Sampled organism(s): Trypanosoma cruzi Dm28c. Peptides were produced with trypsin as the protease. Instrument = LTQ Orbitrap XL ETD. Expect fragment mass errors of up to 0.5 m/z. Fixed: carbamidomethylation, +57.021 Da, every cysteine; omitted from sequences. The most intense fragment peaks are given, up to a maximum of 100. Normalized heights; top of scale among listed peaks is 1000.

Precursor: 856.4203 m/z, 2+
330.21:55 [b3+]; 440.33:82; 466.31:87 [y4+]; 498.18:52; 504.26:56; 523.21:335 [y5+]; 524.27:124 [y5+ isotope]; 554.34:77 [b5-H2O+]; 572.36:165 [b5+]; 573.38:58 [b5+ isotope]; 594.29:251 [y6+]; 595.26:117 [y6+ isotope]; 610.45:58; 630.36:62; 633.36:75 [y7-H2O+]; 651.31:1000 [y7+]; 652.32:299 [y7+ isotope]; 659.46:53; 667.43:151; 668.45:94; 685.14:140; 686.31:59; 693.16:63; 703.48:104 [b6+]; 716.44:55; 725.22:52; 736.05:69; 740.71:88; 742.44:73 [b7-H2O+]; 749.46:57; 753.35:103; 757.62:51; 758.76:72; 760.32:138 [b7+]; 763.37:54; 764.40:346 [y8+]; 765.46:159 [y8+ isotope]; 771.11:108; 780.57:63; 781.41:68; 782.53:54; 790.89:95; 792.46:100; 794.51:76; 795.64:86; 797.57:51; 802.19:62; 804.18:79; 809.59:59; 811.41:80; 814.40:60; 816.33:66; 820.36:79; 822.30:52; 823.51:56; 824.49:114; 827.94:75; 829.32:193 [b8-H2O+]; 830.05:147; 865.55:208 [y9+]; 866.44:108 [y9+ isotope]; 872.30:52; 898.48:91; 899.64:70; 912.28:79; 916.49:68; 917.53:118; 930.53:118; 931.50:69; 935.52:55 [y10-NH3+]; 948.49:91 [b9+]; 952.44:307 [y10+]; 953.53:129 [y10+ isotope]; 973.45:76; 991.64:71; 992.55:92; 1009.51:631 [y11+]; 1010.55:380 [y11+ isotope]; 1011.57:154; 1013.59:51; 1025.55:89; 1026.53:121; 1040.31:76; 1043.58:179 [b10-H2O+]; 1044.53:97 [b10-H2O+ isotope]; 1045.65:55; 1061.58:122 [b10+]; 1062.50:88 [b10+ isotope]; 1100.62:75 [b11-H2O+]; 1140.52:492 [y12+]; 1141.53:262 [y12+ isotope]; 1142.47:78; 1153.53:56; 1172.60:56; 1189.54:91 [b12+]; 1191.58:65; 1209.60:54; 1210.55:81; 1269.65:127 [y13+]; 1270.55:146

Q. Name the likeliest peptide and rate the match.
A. LTDLEMGSTLGAGSFGR - 0.99